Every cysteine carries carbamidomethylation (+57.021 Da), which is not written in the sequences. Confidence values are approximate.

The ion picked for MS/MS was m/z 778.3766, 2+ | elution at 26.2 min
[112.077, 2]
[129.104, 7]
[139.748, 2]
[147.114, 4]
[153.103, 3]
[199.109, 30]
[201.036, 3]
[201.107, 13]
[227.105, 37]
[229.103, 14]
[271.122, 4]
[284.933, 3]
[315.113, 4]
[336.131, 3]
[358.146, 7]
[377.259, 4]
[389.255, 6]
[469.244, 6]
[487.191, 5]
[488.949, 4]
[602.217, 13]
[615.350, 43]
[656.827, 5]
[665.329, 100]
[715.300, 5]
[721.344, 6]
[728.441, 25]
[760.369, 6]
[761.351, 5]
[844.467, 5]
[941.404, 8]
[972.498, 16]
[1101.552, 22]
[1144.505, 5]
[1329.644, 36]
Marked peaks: y1 +K = 147.11, y3 +NK = 389.26, y5 +PE = 615.35, y6 +L = 728.44, y8 +ED = 972.50, y9 +E = 1101.55, y11 +PM = 1329.64, y11++ = 665.33, b2 +PE = 227.11, b8 = 941.40, y1-H2O = 129.10, y12-NH3++ = 721.34, a2 = 199.11, int(PM-CO) = 201.11, int(PM) = 229.10, int(EPM) = 358.15, int(PENK) = 469.24, int(EPME) = 487.19, int(PMEED) = 602.22, int(PMEEDL) = 715.30
Ranking:
#1 PEPMEEDLPENKK: 99%
PTMs: none | Chemical formula: C66H106N16O25S | Error: +9.7 ppm | Bond coverage: 7 of 12 | Source protein: Stress-induced-phosphoprotein 1 (STIP1, P31948) | Organism: Homo sapiens | Precursor neutral mass: 1554.739 Da

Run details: Organism: Homo sapiens. Proteins were digested with trypsin. Peptides were fragmented with HCD.